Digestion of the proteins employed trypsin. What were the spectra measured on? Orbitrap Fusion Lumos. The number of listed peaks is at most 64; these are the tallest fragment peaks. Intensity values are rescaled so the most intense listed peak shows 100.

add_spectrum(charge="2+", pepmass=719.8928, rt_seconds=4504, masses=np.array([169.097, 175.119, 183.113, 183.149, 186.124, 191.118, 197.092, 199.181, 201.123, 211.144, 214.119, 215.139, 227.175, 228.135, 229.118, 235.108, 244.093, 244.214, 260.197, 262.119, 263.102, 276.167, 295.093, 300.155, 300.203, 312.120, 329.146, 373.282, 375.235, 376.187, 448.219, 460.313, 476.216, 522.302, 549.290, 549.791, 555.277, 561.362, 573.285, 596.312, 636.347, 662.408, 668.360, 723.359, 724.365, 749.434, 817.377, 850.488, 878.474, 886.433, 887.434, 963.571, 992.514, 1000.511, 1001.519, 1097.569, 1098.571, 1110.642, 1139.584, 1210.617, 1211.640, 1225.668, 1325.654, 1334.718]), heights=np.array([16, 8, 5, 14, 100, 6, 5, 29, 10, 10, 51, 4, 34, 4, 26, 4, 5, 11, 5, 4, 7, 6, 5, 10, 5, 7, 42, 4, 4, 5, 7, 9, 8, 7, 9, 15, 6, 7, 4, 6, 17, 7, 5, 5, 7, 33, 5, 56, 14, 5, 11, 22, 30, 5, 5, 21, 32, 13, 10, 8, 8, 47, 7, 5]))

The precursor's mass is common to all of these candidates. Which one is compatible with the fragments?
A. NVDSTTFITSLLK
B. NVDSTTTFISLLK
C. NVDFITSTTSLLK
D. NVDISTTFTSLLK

Best fit: C

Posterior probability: 0.99
Fragment annotation: a2 at 186.124, y8 at 850.488, b2 at 214.119, y11 at 1225.668, b3 at 329.146, LL internal at 227.175, y7 at 749.434, LL-CO internal at 199.181, y9 at 963.571, y10 at 1110.642, SL internal at 201.123, y4 at 460.313, b4 at 476.216, y6 at 662.408, DF internal at 263.102, y5 at 561.362, a4 at 448.219, b3-NH3 at 312.120, SL-H2O internal at 183.113, b2-NH3 at 197.092, y2 at 260.197, DFI internal at 376.187, DF-CO internal at 235.108, IT internal at 215.139, y3 at 373.282
Further peaks fit a co-eluting peptide: LDAFNELNFVTR, 2+, precursor 719.87. Ions: y1 at 175.119, b2 at 229.118, y2 at 276.167, b3 at 300.155, y3 at 375.235, y4 at 522.302, y5 at 636.347, y7 at 878.474, y8 at 992.514, y9 at 1139.584, y10 at 1210.617, y11 at 1325.654